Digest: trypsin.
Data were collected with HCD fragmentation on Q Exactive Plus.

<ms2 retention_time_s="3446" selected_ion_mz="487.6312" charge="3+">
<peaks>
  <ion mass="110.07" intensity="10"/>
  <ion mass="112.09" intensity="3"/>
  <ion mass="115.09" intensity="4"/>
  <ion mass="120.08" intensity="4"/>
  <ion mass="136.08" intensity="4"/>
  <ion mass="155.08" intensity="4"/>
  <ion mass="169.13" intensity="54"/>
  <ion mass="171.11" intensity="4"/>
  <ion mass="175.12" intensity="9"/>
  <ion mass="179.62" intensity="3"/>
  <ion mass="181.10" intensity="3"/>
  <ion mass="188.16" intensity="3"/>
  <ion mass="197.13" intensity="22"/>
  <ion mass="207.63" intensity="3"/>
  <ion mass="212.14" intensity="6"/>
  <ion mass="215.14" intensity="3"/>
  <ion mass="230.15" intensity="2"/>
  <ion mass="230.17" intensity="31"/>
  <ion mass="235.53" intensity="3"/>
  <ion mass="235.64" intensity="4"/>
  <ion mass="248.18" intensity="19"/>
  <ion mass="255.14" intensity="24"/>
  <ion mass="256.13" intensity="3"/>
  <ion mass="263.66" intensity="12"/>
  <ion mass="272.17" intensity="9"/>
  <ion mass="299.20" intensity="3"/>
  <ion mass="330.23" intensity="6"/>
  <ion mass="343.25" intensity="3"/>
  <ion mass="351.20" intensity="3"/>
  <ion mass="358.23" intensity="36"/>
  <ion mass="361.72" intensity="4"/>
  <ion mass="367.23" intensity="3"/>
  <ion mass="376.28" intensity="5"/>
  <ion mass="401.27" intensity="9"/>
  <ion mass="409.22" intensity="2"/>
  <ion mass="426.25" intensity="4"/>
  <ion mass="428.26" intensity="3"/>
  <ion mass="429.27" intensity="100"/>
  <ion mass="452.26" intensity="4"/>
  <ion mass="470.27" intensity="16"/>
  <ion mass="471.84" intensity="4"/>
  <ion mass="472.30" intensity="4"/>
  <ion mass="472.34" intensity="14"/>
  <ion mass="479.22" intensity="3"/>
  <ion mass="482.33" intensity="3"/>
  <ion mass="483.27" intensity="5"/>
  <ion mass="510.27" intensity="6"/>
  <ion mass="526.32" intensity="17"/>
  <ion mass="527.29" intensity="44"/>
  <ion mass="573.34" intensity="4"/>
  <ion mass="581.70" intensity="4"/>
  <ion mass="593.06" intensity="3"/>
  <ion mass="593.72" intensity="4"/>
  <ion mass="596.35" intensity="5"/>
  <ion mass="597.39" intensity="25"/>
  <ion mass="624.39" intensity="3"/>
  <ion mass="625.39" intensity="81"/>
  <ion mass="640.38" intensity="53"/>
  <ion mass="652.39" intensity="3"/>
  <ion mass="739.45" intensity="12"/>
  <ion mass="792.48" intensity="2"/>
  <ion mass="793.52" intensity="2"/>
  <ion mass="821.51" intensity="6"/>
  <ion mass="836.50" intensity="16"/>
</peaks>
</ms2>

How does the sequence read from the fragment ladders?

Converting the precursor at m/z 487.6312 (3+) to neutral mass gives 1459.872 Da.

y series, C-terminal end first, starting from the mass of water plus a proton (19.018):
y1 175.12: +156.10 = R
y2 272.17: +97.05 = P
y4 470.27: +198.10 = a gap that may be P + T (this step gives no order)
y5 527.29: +57.02 = G
y6 640.38: +113.09 = L/I
y7 739.45: +99.07 = V
y8 836.50: +97.05 = P
What remains between the final y ion and the whole peptide (MH+)? 624.38 = a stretch of undetermined residues

In the b series, reading runs from the N-terminus and begins at a proton (1.007):
b1 358.23: +357.22 = Q with the terminal +229.16
b2 429.27: +71.04 = A
b3 526.32: +97.05 = P
b4 625.39: +99.07 = V
b6 821.51: +196.12 = a gap that may be P + V (this step gives no order)

Combined: [+229.1629]-QAPVPVLG[gap 198.10]PR. These steps give only the mass of each gap. I and L are not distinguished.

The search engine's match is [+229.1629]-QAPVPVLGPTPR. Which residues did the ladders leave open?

PT accounts for the 198.10 gap (calc. 198.100).
The peptide's calculated mass is 1459.871 Da.

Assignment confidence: high, 99%
Ions assigned: immonium R-NH3 = 112.09 | int GP = 155.08 | int PV-CO = 169.13 | int LG = 171.11 | y1 = 175.12 | int PV = 197.13 | tag ion = 230.17 | y4^2+ = 235.64 | y2-NH3 = 255.14 | int GPT = 256.13 | y2 = 272.17 | a1 = 330.23 | b1 = 358.23 | int PVLG = 367.23 | a2 = 401.27 | b2 = 429.27 | y4-H2O = 452.26 | y4 = 470.27 | y5-NH3 = 510.27 | b3 = 526.32 | y5 = 527.29 | a4 = 597.39 | b4 = 625.39 | y6 = 640.38 | y7 = 739.45 | b6 = 821.51 | y8 = 836.50